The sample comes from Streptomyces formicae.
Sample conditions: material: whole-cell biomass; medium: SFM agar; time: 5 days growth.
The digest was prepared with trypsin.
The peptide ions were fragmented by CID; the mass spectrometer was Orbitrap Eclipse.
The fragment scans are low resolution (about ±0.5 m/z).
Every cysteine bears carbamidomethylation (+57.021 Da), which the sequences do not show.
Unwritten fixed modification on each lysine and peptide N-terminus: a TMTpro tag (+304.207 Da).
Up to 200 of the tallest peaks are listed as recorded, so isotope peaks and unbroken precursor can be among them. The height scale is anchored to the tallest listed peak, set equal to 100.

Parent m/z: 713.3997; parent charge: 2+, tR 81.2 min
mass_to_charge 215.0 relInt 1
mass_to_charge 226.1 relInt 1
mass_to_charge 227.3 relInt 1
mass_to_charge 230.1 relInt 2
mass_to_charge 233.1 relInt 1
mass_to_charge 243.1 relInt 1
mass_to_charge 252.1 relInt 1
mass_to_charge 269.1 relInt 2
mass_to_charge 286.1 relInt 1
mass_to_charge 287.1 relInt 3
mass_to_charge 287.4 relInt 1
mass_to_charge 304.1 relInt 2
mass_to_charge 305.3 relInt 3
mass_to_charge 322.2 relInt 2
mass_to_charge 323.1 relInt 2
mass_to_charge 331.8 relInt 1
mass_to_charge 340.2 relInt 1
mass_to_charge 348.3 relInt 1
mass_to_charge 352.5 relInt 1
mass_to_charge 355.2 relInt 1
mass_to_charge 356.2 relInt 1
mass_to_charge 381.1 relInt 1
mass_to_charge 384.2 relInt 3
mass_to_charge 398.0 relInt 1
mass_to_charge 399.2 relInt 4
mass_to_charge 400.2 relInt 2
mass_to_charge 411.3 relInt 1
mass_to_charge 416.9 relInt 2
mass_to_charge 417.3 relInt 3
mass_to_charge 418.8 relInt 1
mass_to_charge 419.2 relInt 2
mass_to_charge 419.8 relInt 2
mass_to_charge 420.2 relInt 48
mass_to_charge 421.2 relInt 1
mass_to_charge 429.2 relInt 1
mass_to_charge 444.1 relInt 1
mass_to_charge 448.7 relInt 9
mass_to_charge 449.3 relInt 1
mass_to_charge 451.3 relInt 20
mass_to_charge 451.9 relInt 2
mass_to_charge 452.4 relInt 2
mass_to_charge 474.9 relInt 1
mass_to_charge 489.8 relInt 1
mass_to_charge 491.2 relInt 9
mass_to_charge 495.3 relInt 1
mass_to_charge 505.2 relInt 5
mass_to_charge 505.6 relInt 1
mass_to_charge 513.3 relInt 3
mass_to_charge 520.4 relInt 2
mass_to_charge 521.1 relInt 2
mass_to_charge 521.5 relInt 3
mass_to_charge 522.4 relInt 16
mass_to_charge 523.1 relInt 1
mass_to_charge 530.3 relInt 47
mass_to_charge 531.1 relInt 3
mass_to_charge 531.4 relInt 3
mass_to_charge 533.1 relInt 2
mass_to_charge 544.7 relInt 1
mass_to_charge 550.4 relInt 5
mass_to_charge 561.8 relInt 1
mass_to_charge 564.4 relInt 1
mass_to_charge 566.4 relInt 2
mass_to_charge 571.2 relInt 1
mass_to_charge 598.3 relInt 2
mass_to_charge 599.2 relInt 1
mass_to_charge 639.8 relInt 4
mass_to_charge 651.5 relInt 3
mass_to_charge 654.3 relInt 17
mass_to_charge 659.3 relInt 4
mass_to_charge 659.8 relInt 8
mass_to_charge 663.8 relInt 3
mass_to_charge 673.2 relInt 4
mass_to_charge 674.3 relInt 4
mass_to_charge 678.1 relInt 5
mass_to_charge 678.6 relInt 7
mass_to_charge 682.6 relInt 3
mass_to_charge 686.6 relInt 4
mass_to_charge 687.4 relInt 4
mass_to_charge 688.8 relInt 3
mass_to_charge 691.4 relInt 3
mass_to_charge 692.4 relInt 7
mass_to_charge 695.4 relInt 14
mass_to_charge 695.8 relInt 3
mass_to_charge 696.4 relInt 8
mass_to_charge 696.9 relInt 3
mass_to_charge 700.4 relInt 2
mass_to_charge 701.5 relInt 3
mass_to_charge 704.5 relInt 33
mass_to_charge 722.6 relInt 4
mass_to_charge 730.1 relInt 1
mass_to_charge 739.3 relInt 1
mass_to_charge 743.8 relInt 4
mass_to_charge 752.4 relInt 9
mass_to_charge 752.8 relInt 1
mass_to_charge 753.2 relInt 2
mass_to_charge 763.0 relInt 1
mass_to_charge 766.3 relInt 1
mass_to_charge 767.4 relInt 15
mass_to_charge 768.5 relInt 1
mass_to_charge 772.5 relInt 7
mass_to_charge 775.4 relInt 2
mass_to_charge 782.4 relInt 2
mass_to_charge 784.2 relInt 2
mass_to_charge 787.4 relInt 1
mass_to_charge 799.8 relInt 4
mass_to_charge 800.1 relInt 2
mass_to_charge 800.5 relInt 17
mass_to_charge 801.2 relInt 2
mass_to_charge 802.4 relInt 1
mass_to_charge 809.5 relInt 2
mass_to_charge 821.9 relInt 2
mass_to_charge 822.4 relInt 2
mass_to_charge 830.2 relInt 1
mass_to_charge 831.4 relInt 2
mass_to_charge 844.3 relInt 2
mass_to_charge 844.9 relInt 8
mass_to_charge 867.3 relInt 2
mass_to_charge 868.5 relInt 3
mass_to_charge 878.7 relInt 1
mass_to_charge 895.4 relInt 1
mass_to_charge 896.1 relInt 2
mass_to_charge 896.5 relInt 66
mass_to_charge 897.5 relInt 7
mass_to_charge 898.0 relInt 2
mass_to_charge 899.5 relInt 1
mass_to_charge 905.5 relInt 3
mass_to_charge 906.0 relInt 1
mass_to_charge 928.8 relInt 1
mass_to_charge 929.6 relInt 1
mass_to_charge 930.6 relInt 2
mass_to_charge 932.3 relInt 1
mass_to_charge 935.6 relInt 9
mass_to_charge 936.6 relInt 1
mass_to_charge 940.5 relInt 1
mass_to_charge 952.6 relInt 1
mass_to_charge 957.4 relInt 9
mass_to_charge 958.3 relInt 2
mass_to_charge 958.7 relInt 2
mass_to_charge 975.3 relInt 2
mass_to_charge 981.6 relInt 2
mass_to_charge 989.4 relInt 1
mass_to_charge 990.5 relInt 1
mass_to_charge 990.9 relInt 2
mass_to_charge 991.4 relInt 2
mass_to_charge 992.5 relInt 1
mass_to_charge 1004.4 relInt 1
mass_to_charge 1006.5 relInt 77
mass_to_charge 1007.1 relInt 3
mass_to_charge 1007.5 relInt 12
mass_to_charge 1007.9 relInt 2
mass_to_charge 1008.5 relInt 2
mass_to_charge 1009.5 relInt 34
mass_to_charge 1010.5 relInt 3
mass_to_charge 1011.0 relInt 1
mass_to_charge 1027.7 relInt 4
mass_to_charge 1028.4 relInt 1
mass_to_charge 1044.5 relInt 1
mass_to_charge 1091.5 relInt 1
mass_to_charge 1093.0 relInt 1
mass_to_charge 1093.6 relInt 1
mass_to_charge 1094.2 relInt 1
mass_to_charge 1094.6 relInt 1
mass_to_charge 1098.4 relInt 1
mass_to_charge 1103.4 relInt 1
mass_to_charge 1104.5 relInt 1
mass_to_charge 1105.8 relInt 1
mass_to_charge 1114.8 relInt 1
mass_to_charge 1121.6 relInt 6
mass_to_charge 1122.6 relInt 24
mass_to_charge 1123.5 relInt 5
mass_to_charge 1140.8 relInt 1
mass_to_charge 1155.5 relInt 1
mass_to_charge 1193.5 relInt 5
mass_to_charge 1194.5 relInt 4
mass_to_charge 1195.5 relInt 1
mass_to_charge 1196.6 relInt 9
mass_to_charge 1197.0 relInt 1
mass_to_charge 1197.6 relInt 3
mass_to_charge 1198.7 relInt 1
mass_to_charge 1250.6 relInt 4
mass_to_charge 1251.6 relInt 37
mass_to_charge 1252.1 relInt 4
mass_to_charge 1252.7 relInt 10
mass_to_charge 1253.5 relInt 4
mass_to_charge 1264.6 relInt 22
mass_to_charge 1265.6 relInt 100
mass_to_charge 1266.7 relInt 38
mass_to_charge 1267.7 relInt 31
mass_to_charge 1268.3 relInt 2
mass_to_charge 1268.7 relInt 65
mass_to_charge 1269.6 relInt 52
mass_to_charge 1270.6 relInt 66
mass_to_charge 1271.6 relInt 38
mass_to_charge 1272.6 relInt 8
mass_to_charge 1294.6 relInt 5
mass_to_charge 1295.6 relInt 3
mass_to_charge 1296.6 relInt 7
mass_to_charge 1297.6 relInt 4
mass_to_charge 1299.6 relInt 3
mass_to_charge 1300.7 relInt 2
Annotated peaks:
  417.3 y(3)
  530.3 y(4)
  659.3 y(5)
  772.5 y(6)
  935.6 y(7)
  1006.5 y(8)
  420.2 b(1)
  491.2 b(2)
  654.3 b(3)
  767.4 b(4)
  896.5 b(5)
  1009.5 b(6)
  1122.6 b(7)
  1251.6 b(8)
  287.1 y(2)-17
  399.2 y(3)-18
  513.3 y(4)-17
  991.4 b(6)-18
  704.5 precursor-18^2
  421.2 b(1) iso1
  768.5 b(4) iso1
  897.5 b(5) iso1
  936.6 y(7) iso1
  992.5 b(6)-18 iso1
  1010.5 b(6) iso1
  1123.5 b(7) iso1
Leading candidate: DAYLELIER (prob. 0.99)
Molecular formula: C58[13C]7H105N13[15N]2O20; Theoretical neutral mass: 1424.7836 Da; Mass error: +0.9 ppm; Explained intensity: 34%; Neutral mass: 1424.785 Da; Residues whose order the peaks leave open: none